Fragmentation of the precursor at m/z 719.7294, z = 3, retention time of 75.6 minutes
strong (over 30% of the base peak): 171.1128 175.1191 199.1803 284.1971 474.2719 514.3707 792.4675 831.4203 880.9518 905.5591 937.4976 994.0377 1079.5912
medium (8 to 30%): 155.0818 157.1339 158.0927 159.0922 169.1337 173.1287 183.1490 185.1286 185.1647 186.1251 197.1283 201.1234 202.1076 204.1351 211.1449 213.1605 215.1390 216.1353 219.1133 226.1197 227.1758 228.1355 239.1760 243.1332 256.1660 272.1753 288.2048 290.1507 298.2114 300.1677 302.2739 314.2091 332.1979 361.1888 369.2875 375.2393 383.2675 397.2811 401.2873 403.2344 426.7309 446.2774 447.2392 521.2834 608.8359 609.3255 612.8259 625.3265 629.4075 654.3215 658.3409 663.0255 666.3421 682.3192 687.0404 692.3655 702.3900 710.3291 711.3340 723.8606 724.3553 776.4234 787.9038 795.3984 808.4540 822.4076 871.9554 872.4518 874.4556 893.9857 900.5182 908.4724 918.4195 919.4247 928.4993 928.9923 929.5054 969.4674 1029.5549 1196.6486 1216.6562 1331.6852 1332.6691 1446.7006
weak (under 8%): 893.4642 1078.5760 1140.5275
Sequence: VAILVSKDDHC[+71.0371]LYDLLIR
Conf.: leaning, 75%
Lower-ranked matches: none of these [doubtful, 25%]
Measured neutral mass: 2156.166 Da
Peak annotations:
175.1191: y1+ +R
288.2048: y2+ +I
401.2873: y3+ +L
514.3707: y4+ +L
792.4675: y6+ +YD
1079.5912: y8+ +C[+71.0371]L
1216.6562: y9+ +H
608.8359: y9++
1331.6852: y10+ +D
666.3421: y10++
1446.7006: y11+ +D
723.8606: y11++
787.9038: y12++ +K
831.4203: y13++ +S
880.9518: y14++ +V
937.4976: y15++ +L
994.0377: y16++ +I
663.0255: y16+++
1029.5549: y17++ +A
171.1128: b2+ +VA
284.1971: b3+ +I
397.2811: b4+ +L
822.4076: b14++
158.0927: y1-NH3+
871.9554: y14-H2O++
928.4993: y15-H2O++
928.9923: y15-NH3++
369.2875: a4+
157.1339: int. AI-CO
185.1286: int. AI
185.1647: int. LV-CO
199.1803: int. IL-CO
213.1605: int. LV
216.1353: int. SK
227.1758: int. IL
298.2114: int. AIL
872.4518: y14-H2O++ M+1

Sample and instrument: The sample was prepared from Ectocarpus siliculosus. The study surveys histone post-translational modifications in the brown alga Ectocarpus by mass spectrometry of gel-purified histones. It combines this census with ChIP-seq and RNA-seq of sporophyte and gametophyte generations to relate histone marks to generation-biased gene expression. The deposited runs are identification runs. The sample: strain: Ec32; material: histones from isolated nuclei; extract: acid-extracted histones, SDS-PAGE gel band, protease digest. Proteins were digested with trypsin. Setup: Q Exactive HF-X, HCD.